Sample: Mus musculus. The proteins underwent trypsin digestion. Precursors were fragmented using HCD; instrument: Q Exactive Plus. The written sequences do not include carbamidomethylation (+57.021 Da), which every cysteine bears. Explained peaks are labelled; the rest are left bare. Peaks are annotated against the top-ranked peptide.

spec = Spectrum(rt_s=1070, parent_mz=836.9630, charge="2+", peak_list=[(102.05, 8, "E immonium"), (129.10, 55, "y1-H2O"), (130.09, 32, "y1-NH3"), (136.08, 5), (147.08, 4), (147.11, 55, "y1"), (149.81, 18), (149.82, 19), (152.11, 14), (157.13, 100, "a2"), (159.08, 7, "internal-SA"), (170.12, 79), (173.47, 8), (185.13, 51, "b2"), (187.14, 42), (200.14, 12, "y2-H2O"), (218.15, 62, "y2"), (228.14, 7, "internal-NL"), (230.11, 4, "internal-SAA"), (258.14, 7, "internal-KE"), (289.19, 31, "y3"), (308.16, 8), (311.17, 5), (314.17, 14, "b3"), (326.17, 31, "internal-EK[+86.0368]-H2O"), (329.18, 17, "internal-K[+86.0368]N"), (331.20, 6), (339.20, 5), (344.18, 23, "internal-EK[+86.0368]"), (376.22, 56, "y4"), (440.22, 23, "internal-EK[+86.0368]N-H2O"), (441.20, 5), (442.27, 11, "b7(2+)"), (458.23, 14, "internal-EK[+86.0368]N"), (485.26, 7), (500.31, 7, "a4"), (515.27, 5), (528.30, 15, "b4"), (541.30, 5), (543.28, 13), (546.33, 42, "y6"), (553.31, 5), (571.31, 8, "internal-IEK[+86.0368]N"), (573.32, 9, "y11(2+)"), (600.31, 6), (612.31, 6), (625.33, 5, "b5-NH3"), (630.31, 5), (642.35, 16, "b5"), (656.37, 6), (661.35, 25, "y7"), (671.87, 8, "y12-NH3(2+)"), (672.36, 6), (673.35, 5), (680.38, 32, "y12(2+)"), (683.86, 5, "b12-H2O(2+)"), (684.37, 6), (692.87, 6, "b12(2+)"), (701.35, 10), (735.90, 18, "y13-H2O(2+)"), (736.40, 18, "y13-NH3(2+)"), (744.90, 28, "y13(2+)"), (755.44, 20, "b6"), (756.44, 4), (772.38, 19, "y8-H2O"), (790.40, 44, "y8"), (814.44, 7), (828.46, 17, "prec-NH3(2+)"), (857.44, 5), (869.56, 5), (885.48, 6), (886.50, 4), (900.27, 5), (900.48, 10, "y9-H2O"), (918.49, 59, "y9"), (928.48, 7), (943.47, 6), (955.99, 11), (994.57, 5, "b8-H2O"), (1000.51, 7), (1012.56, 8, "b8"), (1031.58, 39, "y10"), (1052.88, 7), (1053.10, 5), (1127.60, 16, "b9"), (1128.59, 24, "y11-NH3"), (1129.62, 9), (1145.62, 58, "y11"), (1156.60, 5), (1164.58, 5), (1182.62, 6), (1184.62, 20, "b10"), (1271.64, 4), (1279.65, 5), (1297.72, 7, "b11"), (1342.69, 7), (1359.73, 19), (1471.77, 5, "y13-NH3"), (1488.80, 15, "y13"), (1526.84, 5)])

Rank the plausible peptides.
AIEK[+86.0368]NLKEDGISAAK
Conf.: 90%

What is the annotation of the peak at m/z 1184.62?
Peak at m/z 1184.62, assigned b10: the first 10 residues (AIEKNLKEDG), charge 1+.

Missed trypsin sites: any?
n = 1; after K7.

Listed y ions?
y1, y2, y3, y4, y6, y7, y8, y9, y10, y11, y12 and y13.